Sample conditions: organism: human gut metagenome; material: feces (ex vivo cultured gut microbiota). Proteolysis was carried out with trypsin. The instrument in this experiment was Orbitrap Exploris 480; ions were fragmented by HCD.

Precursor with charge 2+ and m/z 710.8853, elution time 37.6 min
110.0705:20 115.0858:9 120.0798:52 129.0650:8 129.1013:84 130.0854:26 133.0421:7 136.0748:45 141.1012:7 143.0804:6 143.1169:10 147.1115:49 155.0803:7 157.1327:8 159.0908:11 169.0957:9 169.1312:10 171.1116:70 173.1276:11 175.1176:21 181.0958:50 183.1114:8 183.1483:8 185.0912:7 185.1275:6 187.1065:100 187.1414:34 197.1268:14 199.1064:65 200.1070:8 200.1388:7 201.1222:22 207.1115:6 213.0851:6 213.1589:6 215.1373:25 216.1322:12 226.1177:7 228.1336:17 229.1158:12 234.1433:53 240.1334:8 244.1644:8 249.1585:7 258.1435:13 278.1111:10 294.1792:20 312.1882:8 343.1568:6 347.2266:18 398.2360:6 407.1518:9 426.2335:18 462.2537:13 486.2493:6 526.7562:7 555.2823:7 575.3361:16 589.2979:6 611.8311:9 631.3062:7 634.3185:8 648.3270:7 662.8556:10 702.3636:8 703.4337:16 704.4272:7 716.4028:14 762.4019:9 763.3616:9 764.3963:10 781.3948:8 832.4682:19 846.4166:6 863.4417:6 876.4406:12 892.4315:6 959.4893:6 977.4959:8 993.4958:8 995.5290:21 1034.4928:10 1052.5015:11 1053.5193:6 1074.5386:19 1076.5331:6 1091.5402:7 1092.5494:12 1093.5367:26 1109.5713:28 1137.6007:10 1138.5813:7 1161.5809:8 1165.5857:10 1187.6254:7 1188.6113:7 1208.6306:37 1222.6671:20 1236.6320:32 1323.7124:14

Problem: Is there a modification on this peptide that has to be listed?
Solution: No modifications to list.

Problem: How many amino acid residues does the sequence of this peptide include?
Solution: The peptide is 12 residues long.

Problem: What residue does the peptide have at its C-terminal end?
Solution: The residue is lysine (K).

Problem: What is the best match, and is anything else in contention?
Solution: {"PTLNYEKLDISK": "99%"}

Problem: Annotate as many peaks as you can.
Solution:
ion	m/z
y1	147.1115
y2	234.1433
y3	347.2266
y4	462.2537
y5	575.3361
y6	703.4337
y7	832.4682
y8	995.5290
y9	1109.5713
y9++	555.2823
y10	1222.6671
y10++	611.8311
y11	1323.7124
b2	199.1064
b3	312.1882
b4	426.2335
b5	589.2979
b7	846.4166
b9	1074.5386
b10	1187.6254
y1-H2O	129.1013
y1-NH3	130.0854
y2-H2O	216.1322
y9-NH3	1092.5494
b2-H2O	181.0958
b3-H2O	294.1792
a2	171.1116
a4	398.2360
prec-NH3++	702.3636
int NYE	407.1518
int EKLD	486.2493
imm Y	136.0748

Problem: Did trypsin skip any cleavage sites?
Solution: 1, C-terminal to K7.